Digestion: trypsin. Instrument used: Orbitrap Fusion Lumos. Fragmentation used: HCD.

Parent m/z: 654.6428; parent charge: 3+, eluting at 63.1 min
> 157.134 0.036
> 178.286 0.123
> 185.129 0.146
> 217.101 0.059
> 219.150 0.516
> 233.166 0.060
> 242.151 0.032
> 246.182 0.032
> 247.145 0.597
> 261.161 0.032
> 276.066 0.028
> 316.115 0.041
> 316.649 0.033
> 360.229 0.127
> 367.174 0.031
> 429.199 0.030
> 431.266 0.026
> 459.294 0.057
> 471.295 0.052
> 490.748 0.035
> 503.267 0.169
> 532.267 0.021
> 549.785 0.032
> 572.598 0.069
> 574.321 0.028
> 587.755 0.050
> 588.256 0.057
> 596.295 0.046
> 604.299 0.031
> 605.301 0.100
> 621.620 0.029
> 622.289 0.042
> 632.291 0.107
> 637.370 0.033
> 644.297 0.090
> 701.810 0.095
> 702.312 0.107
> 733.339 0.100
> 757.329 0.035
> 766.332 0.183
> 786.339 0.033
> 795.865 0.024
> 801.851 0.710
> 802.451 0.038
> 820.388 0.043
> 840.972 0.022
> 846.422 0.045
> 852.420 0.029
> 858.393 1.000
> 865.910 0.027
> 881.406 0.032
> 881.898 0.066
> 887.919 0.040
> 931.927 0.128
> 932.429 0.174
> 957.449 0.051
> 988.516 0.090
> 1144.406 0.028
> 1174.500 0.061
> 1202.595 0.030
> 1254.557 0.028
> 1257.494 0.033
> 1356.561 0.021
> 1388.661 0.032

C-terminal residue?
Lysine, i.e. K.

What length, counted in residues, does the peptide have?
Its length is 17 residues.

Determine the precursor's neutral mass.
Result 1960.907 Da; calc: (m/z − 1.00728) × 3.

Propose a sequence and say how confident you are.
VFIAEDLGC(cam)HMDDVNVK, probability 99%

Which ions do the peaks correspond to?
157.134  IA-CO internal
185.129  IA internal
219.150  a2
233.166  FI-CO internal
246.182  y2
247.145  b2
261.161  FI internal
316.115  AED internal
360.229  b3
429.199  IAED internal
431.266  b4
459.294  y4
572.598  y15^3
574.321  y5
587.755  y10^2
588.256  y10^2 isotope
621.620  y16^3
644.297  y11^2
701.810  y12^2
702.312  y12^2 isotope
757.329  y13-H2O^2
766.332  y13^2
801.851  b14^2
820.388  y7
858.393  y15^2
931.927  y16^2
932.429  y16^2 isotope
957.449  y8
1174.500  y10